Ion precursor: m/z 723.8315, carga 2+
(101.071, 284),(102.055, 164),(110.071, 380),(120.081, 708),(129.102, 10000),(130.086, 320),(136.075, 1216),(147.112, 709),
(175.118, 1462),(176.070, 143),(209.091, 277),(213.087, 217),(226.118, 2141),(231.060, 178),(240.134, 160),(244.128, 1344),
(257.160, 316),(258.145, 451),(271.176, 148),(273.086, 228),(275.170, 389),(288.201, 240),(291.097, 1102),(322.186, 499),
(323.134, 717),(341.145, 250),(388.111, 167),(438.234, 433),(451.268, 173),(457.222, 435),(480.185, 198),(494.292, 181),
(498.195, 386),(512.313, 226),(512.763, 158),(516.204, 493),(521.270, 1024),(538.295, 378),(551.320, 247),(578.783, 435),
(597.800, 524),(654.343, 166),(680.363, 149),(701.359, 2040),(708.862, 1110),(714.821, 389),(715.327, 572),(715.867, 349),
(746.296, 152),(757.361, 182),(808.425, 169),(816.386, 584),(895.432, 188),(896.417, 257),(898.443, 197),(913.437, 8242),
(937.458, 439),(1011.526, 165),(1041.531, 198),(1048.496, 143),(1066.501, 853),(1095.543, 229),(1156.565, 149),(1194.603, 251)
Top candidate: (fo)-FDDKPDYSYLR - probable, 85%
Modifications: formylation on the N-terminus | Calculated monoisotopic mass: 1445.6463 Da | Intensity explained: 49% | Residues the ladder does not order: none
Peak annotations: [(175.118, "y1"), (288.201, "y2"), (451.268, "y3"), (538.295, "y4"), (701.359, "y5"), (816.386, "y6"), (913.437, "y7"), (457.222, "y7^2+"), (1041.531, "y8"), (521.270, "y8^2+"), (1156.565, "y9"), (578.783, "y9^2+"), (176.070, "b1"), (291.097, "b2"), (746.296, "b6"), (271.176, "y2-17"), (895.432, "y7-18"), (896.417, "y7-17"), (273.086, "b2-18"), (388.111, "b3-18"), (516.204, "b4-18"), (714.821, "precursor-18^2+"), (213.087, "PD internal"), (231.060, "DD internal"), (244.128, "DK internal"), (120.081, "Imm-F"), (136.075, "Imm-Y"), (715.327, "precursor-18^2+ isotope")]

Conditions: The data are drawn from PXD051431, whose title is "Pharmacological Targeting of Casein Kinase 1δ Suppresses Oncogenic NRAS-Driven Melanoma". The sample derives from Homo sapiens. Recorded for this sample: material: cells; treatment: bait: FLAG-S-USP46; extract: tandem affinity purification (anti-FLAG then S-protein). The digesting enzyme was trypsin. Acquisition details: instrument Q Exactive, fragmentation HCD.